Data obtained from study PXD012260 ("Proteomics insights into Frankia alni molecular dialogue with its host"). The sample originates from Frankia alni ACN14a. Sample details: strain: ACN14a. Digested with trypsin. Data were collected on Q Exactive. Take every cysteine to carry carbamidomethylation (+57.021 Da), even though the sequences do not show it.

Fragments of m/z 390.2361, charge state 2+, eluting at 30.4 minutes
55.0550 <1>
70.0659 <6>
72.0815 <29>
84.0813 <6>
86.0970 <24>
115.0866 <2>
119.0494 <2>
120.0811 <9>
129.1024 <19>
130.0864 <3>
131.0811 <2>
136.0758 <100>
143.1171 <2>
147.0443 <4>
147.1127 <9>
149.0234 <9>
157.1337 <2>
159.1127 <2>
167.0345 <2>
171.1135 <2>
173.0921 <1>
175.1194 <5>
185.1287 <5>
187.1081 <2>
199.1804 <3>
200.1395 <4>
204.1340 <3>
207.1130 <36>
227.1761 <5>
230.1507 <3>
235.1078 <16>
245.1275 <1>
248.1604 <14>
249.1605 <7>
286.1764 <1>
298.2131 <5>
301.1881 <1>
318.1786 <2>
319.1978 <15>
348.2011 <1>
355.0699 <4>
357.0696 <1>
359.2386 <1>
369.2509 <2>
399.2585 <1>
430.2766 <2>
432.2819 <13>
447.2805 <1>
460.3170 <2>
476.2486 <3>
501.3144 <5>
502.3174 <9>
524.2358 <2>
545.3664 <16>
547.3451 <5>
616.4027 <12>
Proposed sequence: YAILATK (prob. 99%)
Mods: none | Molecular formula: C37H62N8O10 | Theoretical neutral mass: 778.4589 Da | Intensity explained: 70% | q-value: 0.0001 | Source protein: Large ribosomal subunit protein bL9 (rplI, Q0RAR7) | Taxon: Frankia alni | Observed mass: 778.458 Da | Stretches of unproven order: none
Identified fragments: immonium K-NH3 = 84.08, immonium L/I = 86.10, y1-H2O = 129.10, y1-NH3 = 130.09, immonium Y = 136.08, y1 = 147.11, int. AI-CO = 157.13, int. AT = 173.09, int. AI = 185.13, int. IL-CO = 199.18, a2 = 207.11, int. IL = 227.18, y2-H2O = 230.15, b2 = 235.11, y2 = 248.16, int. LAT = 286.18, int. AIL = 298.21, y3-H2O = 301.19, y3 = 319.20, int. AILA = 369.25, int. ILAT = 399.26, y4 = 432.28, y5 = 545.37, y6 = 616.40